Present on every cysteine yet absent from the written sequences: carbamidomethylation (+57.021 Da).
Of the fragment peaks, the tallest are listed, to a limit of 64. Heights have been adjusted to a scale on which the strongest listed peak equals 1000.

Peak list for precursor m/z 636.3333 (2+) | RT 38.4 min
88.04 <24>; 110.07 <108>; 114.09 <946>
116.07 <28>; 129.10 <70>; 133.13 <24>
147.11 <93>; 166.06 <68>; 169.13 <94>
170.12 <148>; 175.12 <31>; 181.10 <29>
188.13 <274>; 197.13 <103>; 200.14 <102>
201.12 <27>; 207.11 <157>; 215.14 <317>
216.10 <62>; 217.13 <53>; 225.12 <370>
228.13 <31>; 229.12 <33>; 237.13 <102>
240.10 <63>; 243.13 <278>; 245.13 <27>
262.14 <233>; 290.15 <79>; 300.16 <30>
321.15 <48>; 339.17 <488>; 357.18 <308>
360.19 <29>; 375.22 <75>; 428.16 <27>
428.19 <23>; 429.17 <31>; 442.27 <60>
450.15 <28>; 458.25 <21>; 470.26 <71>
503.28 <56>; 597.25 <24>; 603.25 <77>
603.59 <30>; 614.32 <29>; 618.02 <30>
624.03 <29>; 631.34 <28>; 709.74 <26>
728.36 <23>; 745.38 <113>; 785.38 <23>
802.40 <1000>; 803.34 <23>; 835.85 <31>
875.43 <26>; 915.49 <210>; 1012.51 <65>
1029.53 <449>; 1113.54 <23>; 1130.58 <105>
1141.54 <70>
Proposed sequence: (+42.01)-VTNIGNQQIDK [0.99]
Modifications: acetylation on the N-terminus; Formula: C53H90N16O20; Bonds covered: 10 of 10; Protein: SCY1-like protein 2 (SCYL2, Q6P3W7); Protein's organism: Homo sapiens; Precursor neutral mass: 1270.652 Da; Order not shown by the fragments: none
Fragment assignments:
imm(D)	88.04
a1	114.09
y1-H2O	129.10
y1	147.11
int(NI-CO)	200.14
int(ID-CO)	201.12
a2	215.14
int(TN)	216.10
b2-H2O	225.12
int(NI)	228.13
int(ID)	229.12
b2	243.13
y2	262.14
b3-H2O	339.17
b3	357.18
y3	375.22
int(GNQQ)	428.19
a4	442.27
y8++	458.25
b4	470.26
y4	503.28
y5-NH3	614.32
y5	631.34
y6-NH3	728.36
y6	745.38
y7-NH3	785.38
y7	802.40
y8	915.49
y9-NH3	1012.51
y9	1029.53
y10-NH3	1113.54
y10	1130.58

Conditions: The material is from Homo sapiens. Conditions of this sample: strain: A549; material: cells; treatment: TNF-alpha; extract: FLAG-TNF receptor complex pull-down, in-gel digestion; method: SILAC labelling; fraction: 3. The peptides result from digestion with trypsin. Fragmentation was done with HCD.